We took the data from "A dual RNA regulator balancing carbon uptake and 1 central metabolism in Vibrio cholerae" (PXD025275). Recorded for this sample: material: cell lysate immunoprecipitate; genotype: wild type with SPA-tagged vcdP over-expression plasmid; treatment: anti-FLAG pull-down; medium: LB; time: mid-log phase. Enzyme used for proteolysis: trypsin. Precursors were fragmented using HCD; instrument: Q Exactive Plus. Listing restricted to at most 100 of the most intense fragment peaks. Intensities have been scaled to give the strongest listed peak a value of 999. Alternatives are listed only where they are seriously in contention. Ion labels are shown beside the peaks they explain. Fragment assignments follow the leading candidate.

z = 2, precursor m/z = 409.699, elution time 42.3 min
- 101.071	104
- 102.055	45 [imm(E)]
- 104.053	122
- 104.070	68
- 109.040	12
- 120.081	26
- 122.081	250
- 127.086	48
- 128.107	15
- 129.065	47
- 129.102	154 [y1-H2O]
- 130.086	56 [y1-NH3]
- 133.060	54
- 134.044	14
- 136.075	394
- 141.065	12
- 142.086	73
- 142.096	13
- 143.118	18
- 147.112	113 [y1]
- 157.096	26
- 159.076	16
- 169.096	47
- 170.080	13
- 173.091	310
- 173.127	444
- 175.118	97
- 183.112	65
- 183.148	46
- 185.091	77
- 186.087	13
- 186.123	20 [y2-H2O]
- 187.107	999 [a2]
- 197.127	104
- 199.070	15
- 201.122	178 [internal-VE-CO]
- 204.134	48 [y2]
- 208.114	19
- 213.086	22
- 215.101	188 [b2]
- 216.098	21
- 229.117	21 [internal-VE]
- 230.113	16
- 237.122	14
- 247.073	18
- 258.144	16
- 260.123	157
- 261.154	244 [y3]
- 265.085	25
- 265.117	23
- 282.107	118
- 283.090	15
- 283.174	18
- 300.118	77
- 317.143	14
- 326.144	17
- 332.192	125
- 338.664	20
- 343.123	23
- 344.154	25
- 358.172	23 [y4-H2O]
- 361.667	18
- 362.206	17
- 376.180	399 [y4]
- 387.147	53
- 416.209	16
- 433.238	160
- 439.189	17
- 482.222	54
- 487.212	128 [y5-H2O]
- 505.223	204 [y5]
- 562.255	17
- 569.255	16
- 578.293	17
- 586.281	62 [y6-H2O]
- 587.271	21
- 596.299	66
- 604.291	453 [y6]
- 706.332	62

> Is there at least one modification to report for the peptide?
Yes; deamidation on N5.

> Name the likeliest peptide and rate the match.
{"DVVEN(+0.98)GGK": "99%"}

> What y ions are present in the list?
y1, y2, y3, y4, y5 and y6.

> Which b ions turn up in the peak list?
b2.

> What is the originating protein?
DUF3466 family protein (VC_1485, Q9KRZ8), residues 280 to 287.